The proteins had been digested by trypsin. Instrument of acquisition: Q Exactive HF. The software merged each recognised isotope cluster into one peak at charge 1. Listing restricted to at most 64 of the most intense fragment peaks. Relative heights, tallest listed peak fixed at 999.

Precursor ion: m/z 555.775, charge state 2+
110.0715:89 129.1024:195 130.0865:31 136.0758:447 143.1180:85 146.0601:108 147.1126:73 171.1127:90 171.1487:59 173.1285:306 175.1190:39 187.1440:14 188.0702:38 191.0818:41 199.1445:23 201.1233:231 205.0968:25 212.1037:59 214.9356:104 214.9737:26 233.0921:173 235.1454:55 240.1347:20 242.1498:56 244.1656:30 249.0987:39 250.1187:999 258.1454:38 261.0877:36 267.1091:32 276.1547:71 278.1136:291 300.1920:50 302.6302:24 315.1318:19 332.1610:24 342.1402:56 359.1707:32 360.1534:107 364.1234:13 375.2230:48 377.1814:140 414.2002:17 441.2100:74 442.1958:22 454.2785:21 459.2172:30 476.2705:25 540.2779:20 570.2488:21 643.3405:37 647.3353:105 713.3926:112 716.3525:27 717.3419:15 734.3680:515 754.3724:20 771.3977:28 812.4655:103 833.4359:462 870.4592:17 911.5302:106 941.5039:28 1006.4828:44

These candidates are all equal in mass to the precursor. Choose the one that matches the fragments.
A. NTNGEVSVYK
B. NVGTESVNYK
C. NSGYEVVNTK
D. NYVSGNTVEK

Answer: D (NYVSGNTVEK).

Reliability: secure
Ions assigned: 129.1024 -> y1-H2O, 130.0865 -> y1-NH3, 136.0758 -> imm Y, 147.1126 -> y1, 173.1285 -> TV-CO internal, 201.1233 -> TV internal, 250.1187 -> a2, 258.1454 -> y2-H2O, 261.0877 -> b2-NH3, 276.1547 -> y2, 278.1136 -> b2, 359.1707 -> b3-H2O, 360.1534 -> b3-NH3, 375.2230 -> y3, 377.1814 -> b3, 476.2705 -> y4, 647.3353 -> y6, 716.3525 -> y7-H2O, 717.3419 -> y7-NH3, 734.3680 -> y7, 833.4359 -> y8